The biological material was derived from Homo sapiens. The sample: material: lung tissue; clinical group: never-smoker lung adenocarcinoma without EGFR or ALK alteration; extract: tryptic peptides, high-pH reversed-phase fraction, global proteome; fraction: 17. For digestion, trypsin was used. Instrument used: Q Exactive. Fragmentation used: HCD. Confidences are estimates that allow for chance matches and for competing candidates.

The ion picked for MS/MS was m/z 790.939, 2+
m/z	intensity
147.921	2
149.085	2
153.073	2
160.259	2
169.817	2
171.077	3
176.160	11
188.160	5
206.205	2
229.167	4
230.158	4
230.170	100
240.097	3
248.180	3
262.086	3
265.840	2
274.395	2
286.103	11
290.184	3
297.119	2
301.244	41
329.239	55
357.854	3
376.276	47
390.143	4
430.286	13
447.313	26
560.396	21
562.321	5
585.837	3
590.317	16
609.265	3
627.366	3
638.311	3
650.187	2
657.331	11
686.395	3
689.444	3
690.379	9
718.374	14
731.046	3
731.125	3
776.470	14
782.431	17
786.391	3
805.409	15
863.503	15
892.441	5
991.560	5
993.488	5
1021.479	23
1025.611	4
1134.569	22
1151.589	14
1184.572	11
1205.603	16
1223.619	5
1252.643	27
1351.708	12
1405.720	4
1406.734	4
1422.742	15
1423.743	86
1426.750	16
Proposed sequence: [TMT6plex]-VTC[Carbamidomethyl]QSSELAK[TMT6plex]
Confidence: confident
Close rivals: none
Modifications: a TMT 6/10/11-plex tag on the N-terminus, carbamidomethylation on C3 and a TMT 6/10/11-plex tag on K10 | Cleavages seen: 9 of 9 | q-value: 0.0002
Peak identities:
376.28  y1
447.31  y2
560.40  y3
689.44  y4
776.47  y5
863.50  y6
991.56  y7
1151.59  y8
1252.64  y9
329.24  b1
430.29  b2
590.32  b3
718.37  b4
805.41  b5
892.44  b6
1021.48  b7
1134.57  b8
1205.60  b9
301.24  a1
562.32  a3
690.38  a4
993.49  a7
782.43  precursor-NH3^2+
262.09  internal TC[Carbamidomethyl]
390.14  internal TC[Carbamidomethyl]Q
230.17  intact tag